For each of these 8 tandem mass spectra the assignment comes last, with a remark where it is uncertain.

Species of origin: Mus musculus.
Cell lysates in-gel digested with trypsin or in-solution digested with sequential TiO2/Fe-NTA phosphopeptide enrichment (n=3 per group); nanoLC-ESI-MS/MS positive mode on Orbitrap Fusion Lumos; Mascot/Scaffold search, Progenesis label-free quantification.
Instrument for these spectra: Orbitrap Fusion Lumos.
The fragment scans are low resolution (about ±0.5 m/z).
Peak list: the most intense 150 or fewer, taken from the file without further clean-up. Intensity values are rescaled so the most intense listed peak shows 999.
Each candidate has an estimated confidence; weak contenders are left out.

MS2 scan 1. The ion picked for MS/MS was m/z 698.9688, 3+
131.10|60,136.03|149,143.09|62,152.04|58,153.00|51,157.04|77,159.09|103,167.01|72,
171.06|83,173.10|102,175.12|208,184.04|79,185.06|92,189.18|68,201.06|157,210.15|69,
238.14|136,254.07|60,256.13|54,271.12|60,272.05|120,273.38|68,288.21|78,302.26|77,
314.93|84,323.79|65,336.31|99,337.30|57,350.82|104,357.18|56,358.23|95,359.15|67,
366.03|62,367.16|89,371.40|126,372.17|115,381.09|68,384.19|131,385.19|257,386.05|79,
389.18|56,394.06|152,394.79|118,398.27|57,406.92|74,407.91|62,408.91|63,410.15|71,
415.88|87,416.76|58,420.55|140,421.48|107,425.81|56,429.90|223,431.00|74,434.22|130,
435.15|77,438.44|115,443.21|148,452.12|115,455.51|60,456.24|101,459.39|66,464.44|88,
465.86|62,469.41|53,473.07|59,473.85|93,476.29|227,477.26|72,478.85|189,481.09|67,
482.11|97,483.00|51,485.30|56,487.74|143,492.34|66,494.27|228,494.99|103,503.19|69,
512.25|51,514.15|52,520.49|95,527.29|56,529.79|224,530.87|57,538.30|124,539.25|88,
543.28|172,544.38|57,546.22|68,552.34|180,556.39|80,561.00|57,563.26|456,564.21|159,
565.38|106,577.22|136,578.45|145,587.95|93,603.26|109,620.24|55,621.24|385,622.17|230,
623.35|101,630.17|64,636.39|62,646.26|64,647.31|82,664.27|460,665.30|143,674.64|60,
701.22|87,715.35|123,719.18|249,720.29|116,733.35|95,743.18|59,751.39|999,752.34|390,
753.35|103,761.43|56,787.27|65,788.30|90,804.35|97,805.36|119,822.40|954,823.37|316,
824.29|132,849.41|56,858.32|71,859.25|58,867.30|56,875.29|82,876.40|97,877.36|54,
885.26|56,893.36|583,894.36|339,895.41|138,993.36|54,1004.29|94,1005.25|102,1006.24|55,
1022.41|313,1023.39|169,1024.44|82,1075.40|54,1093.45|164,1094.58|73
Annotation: none made
Interpretation: unidentified

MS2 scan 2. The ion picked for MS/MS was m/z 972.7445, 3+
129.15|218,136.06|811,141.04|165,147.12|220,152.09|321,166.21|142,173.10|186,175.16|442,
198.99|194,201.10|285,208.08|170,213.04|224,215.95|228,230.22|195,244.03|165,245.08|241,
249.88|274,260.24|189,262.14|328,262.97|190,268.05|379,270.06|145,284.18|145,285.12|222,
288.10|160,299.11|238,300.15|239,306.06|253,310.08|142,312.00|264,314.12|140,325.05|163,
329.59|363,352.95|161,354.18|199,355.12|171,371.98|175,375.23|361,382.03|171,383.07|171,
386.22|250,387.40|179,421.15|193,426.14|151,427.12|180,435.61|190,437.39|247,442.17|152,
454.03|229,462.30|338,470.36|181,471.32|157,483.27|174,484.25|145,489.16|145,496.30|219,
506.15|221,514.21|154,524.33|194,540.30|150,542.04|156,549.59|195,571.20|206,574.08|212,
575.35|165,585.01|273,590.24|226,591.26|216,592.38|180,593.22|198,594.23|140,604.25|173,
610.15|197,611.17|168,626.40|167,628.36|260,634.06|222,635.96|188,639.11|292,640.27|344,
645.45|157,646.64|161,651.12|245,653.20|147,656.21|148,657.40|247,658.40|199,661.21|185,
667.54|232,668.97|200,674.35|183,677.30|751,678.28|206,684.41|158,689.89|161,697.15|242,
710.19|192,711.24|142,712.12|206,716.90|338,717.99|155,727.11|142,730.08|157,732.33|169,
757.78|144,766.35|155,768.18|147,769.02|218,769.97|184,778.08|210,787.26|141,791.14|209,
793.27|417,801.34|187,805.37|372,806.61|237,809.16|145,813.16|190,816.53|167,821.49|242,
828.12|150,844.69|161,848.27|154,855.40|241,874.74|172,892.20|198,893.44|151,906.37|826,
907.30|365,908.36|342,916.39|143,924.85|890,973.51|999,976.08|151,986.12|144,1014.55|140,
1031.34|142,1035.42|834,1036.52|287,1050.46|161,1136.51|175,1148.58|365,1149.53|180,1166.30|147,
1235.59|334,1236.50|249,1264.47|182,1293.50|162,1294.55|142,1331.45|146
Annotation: 175.16 is y1; 245.08 is y2-NH3; 262.14 is y2; 285.12 is b3-H3PO4; 375.23 is y3; 383.07 is b3; 462.30 is y4; 590.24 is y5; 639.11 is b6-NH3; 656.21 is b6; 677.30 is y6; 678.28 is y6 isotope; 805.37 is y7; 906.37 is y8; 907.30 is y8 isotope; 1035.42 is y9; 1036.52 is y9 isotope; 1148.58 is y10; 1149.53 is y10 isotope; 1235.59 is y11; 1236.50 is y11 isotope
Interpretation: SQS(ph)SEGVSSLSSS(ph)PSNSLETQSQSLSR
Confidence: 0.15
Also possible: SQS(ph)SEGVSSLSS(ph)SPSNSLETQSQSLSR, 0.05; SQSS(ph)EGVSSLSSS(ph)PSNSLETQSQSLSR, 0.05; SQSSEGVSS(ph)LSSS(ph)PSNSLETQSQSLSR, 0.05
Positional isomers that this scan does not fully resolve.

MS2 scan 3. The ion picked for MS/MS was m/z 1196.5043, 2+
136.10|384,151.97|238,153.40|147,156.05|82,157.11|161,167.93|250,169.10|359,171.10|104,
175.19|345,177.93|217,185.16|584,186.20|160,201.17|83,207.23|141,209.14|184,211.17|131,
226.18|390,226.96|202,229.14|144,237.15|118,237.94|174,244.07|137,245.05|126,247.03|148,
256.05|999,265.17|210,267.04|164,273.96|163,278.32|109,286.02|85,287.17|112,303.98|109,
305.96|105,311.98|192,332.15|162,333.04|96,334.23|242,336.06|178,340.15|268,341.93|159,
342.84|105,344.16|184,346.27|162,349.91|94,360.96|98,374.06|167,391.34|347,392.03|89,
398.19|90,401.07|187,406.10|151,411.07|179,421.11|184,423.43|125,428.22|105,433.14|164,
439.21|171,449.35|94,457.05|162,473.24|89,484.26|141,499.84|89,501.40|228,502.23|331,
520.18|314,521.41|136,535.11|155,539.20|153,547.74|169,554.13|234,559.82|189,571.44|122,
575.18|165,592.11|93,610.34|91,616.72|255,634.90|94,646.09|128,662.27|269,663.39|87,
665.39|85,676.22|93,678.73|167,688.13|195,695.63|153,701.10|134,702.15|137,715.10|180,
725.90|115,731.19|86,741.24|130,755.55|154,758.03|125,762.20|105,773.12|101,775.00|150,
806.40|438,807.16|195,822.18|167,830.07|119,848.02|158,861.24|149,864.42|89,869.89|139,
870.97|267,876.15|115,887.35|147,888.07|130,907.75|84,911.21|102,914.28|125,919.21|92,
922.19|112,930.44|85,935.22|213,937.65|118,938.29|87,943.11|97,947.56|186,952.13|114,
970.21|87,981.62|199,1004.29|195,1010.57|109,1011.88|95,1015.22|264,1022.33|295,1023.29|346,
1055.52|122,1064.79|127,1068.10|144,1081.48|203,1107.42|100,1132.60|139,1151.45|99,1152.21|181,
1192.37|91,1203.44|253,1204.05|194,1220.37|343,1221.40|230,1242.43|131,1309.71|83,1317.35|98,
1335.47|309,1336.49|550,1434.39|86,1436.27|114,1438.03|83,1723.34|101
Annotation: none made
Interpretation: no peptide assigned

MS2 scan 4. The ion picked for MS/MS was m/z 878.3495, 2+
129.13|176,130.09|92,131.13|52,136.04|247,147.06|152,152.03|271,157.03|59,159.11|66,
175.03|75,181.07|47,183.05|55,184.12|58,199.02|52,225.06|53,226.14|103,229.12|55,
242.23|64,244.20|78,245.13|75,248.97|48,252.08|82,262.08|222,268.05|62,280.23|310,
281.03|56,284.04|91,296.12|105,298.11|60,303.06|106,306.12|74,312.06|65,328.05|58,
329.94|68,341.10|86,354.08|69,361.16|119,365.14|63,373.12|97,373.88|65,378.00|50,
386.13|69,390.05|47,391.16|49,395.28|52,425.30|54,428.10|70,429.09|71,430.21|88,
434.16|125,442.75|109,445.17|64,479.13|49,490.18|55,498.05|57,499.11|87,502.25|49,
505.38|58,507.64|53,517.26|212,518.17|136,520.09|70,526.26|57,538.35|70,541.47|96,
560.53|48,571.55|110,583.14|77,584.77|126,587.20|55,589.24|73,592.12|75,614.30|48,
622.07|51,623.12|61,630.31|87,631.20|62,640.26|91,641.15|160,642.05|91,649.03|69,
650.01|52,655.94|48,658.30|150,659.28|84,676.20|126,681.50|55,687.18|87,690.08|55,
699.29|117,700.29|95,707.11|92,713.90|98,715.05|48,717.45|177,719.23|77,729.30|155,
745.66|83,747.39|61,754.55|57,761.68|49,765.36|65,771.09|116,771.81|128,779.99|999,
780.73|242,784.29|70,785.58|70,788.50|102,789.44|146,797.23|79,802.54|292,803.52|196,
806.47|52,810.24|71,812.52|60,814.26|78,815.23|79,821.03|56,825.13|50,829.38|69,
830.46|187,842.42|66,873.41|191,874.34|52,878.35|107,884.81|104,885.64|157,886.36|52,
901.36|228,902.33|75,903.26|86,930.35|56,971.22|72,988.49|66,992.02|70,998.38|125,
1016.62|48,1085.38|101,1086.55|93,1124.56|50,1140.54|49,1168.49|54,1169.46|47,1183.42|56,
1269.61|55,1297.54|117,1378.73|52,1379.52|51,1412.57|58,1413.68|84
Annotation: none made
Interpretation: no confident match

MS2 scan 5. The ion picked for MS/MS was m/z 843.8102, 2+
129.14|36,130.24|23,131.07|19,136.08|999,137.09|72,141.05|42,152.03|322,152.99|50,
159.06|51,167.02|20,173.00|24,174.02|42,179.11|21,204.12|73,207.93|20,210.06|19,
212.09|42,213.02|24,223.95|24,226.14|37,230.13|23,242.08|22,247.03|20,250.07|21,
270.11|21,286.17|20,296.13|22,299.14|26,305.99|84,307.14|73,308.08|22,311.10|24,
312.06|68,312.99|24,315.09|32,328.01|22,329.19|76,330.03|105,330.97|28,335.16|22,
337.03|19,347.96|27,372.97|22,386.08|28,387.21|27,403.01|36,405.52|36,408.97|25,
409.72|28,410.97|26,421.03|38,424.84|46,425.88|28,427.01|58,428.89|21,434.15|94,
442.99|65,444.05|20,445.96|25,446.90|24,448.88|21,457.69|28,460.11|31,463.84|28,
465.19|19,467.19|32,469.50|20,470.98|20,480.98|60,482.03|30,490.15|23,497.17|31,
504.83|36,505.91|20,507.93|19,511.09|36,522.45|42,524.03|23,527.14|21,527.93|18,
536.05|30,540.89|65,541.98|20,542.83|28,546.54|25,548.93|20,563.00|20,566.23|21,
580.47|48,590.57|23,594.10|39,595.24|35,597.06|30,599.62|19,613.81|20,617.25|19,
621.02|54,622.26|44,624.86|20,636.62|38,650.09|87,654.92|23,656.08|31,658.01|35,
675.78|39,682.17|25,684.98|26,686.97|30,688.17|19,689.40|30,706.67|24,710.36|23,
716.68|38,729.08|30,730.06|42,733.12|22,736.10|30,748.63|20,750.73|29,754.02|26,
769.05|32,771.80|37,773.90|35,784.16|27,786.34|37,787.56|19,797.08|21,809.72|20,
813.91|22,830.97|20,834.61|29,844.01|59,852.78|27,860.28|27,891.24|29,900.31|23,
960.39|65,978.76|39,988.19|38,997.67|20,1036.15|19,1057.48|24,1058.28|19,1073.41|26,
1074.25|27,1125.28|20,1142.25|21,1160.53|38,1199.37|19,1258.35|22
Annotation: none made
Interpretation: no reliable match

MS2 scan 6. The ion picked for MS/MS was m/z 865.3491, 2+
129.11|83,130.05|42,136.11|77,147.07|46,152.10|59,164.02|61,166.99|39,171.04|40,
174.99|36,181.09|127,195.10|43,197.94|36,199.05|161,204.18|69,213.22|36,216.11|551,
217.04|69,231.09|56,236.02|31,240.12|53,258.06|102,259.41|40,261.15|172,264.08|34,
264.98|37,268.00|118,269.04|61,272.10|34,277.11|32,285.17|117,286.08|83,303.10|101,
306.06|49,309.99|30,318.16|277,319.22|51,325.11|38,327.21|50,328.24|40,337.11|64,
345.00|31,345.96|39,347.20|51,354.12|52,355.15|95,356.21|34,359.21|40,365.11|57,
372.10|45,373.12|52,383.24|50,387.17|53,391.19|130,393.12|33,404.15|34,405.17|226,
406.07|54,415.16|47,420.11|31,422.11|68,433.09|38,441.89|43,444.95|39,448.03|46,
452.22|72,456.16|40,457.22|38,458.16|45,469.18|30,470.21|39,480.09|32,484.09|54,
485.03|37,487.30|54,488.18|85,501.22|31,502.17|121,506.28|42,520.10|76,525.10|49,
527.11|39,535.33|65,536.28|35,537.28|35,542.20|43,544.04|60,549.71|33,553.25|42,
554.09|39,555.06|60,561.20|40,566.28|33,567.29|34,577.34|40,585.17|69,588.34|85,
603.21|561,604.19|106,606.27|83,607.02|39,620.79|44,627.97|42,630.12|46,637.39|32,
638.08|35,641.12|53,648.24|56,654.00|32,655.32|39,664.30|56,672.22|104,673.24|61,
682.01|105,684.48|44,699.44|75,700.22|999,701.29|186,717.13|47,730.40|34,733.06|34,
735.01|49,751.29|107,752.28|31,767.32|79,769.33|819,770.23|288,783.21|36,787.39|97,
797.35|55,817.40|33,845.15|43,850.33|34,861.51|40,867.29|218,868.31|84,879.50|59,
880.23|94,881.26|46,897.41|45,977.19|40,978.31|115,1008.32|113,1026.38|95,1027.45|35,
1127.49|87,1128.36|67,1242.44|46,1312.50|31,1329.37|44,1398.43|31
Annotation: 129.11 is y1-H2O; 147.07 is y1; 199.05 is b2-NH3; 204.18 is y2; 216.11 is b2; 261.15 is y3; 285.17 is b3-H2O; 303.10 is b3; 318.16 is y4; 372.10 is b4-H2O; 373.12 is b4-NH3; 387.17 is y5-H2O; 405.17 is y5; 406.07 is y5 isotope; 488.18 is b5-NH3 or y6-H2O; 506.28 is y6; 588.34 is b6-H2O; 603.21 is y7; 604.19 is y7 isotope; 606.27 is b6; 672.22 is y8-H3PO4; 769.33 is y9-H3PO4; 770.23 is y8; 850.33 is y9-NH3; 897.41 is y10-H3PO4; 978.31 is y10-NH3; 1026.38 is y11-H3PO4; 1027.45 is y11-H3PO4 isotope; 1127.49 is y12-H3PO4; 1128.36 is y12-H3PO4 isotope; 1242.44 is y13-H3PO4
Interpretation: SQSSDTEQPS(ph)PTSGGGK
Confidence: 0.98
PTMs: phosphorylation on S10; Monoisotopic mass: 1728.6840 Da

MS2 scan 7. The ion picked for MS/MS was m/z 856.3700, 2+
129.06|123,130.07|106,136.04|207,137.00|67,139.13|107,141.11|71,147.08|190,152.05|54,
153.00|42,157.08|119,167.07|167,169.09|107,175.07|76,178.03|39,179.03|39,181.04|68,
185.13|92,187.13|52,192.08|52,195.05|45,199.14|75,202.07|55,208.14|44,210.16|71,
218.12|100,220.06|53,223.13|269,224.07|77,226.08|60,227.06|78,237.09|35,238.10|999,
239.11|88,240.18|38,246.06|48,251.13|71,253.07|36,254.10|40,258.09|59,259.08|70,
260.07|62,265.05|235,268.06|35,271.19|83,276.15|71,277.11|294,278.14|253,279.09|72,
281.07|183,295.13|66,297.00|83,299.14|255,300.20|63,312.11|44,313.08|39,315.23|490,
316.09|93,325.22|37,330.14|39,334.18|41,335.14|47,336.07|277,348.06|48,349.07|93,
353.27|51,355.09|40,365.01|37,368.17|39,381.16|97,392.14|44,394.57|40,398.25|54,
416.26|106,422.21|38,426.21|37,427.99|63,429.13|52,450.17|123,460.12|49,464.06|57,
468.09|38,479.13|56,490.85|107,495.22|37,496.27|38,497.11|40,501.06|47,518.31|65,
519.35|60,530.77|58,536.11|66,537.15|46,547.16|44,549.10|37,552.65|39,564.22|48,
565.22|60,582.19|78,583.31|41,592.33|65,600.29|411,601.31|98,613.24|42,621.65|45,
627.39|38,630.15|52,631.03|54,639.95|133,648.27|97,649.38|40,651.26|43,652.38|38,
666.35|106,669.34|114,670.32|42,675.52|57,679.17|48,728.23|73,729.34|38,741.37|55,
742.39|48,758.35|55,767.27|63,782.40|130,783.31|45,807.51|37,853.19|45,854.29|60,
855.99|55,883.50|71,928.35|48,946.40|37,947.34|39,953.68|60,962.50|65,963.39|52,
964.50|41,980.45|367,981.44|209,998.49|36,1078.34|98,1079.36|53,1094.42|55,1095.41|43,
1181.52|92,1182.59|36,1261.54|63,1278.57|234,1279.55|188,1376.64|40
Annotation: 129.06 is y1-H2O; 147.08 is y1; 167.07 is b2-H3PO4; 218.12 is y2; 237.09 is a2; 238.10 is b3-H3PO4; 265.05 is b2; 315.23 is y3; 335.14 is b4-H3PO4; 336.07 is b3; 398.25 is y4-H2O; 416.26 is y4; 422.21 is b5-H3PO4; 490.85 is y10-H3PO4++; 600.29 is y6; 601.31 is y6 isotope; 639.95 is y13-H3PO4++; 669.34 is y7-H3PO4; 670.32 is y7-H3PO4 isotope; 767.27 is y7; 782.40 is y8-H3PO4; 783.31 is y8-H3PO4 isotope; 883.50 is y9-H3PO4; 928.35 is b9-NH3; 980.45 is y10-H3PO4; 981.44 is y9; 1181.52 is y12-H3PO4; 1182.59 is y12-H3PO4 isotope; 1261.54 is y12-H2O; 1278.57 is y13-H3PO4; 1279.55 is y12; 1376.64 is y13
Interpretation: S(ph)PAPSNPTLS(ph)PSTPAK
Confidence: 0.98
PTMs: phosphorylation on S1 and phosphorylation on S10; Monoisotopic mass: 1710.7267 Da

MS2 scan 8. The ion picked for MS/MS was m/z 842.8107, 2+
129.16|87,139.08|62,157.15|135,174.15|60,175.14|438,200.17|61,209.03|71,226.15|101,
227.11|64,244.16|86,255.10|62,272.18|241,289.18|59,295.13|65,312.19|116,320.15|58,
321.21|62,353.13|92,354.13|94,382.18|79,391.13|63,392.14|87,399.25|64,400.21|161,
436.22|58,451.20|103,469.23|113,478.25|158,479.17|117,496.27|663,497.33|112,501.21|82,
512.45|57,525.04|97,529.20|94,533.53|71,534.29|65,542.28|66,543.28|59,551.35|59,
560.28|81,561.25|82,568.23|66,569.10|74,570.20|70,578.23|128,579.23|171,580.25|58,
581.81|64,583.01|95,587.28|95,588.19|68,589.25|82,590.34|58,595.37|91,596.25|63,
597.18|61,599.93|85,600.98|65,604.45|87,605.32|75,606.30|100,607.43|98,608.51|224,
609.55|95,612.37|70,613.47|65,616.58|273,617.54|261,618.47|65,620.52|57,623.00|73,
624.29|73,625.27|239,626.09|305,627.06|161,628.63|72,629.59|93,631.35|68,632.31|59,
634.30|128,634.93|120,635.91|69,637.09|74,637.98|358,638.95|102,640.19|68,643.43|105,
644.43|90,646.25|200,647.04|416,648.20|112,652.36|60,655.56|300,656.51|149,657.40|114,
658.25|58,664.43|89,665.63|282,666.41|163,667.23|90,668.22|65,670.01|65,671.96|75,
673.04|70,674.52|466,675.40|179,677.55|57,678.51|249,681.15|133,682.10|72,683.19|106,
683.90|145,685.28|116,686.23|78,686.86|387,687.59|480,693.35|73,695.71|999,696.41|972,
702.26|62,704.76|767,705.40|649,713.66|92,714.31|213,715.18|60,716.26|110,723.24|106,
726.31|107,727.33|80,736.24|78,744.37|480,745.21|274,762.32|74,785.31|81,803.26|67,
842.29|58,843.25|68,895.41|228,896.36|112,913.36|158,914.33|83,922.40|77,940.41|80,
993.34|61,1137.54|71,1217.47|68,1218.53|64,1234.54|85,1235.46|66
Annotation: 129.16 is a1; 157.15 is y1-H2O; 175.14 is y1; 244.16 is a2; 255.10 is b2-NH3; 272.18 is b2; 295.13 is y2-NH3; 312.19 is y2; 399.25 is y3; 400.21 is b3; 469.23 is b4-H3PO4; 478.25 is y4-H2O; 496.27 is y4; 497.33 is y4 isotope; 579.23 is y5-H3PO4; 580.25 is y5-H3PO4 isotope; 606.30 is b5-H3PO4; 643.43 is y9++; 687.59 is b10++
Interpretation: RDKS(ph)HS(ph)HT(ph)PSHR
Confidence: 0.98
PTMs: phosphorylation on S4, phosphorylation on S6 and phosphorylation on T8; Monoisotopic mass: 1683.6069 Da